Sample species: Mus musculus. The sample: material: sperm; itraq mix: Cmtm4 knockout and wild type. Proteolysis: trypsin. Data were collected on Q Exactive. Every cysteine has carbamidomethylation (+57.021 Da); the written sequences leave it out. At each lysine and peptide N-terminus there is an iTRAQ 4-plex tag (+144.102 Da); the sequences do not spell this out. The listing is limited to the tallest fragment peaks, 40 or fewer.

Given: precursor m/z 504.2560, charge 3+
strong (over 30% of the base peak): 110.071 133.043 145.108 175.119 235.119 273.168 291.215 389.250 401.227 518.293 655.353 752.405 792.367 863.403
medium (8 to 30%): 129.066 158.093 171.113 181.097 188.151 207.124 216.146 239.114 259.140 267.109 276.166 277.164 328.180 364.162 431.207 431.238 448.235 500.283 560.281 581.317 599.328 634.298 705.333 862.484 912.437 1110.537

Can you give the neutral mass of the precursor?
1509.746 Da = 3 × (m/z − 1.00728).

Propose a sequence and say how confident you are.
QQPTCPHELTR (secure)

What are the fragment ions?
110.071 H immonium; 133.043 C(cam) immonium; 145.108 intact tag; 158.093 y1-NH3; 175.119 y1; 207.124 internal-PH-CO; 235.119 internal-PH; 239.114 internal-HE-CO; 259.140 y2-NH3; 267.109 internal-HE; 273.168 b1; 276.166 y2; 328.180 y5 2+; 364.162 internal-PHE; 389.250 y3; 401.227 b2; 500.283 y4-H2O; 518.293 y4; 581.317 b4-H2O; 599.328 b4; 655.353 y5; 752.405 y6; 912.437 y7; 1110.537 y9